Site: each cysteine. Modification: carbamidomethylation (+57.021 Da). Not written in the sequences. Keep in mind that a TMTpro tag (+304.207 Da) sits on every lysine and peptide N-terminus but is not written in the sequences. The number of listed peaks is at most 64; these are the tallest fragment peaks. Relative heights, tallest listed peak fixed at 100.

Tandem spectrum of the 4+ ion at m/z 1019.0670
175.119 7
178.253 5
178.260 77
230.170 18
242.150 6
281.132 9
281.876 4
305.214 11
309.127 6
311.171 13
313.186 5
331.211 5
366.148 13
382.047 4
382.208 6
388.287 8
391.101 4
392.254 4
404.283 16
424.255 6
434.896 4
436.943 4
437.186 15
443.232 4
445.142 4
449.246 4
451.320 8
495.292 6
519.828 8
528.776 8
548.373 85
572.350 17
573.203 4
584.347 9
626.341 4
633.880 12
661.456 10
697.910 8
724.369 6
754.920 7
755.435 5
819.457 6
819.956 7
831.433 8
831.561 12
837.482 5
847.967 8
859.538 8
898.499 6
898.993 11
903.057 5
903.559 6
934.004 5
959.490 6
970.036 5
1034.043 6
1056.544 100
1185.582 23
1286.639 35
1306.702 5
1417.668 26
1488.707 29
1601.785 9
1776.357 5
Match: VSKDEVQNEGTAAESDSPLKEDGLLPK [99%]
Chemical formula: C152[13C]28H298N36[15N]8O60 | Theoretical neutral mass: 4072.2322 Da | Explained intensity: 31% | Bonds covered: 16 of 26 | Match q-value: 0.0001 | Species: Mus musculus | Precursor neutral mass: 4072.239 Da | Stretches of unproven order: S2-D4, N8-E9, A13-E14, S15-D16, P18-D22, G23-L24
Labelled peaks: 451.320: y1 +K; 548.373: y2 +P; 661.456: y3 +L; 831.561: y5 +GL; 859.538: y10^2; 903.057: y11^2 +S; 404.283: b1 +V; 519.828: b4^2 +SKD; 584.347: b5^2 +E; 633.880: b6^2 +V; 697.910: b7^2 +Q; 819.457: b9^2 +NE; 847.967: b10^2 +G; 898.499: b11^2 +T; 934.004: b12^2 +A; 1034.043: b14^2 +AE; 305.214: intact tag; 819.956: b9^2 iso1; 898.993: b11^2 iso1; 903.559: y11^2 iso1

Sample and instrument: Sample organism: Mus musculus. Recorded for this sample: material: heart. The peptides result from digestion with trypsin. Data were collected with HCD fragmentation on Orbitrap Fusion Lumos.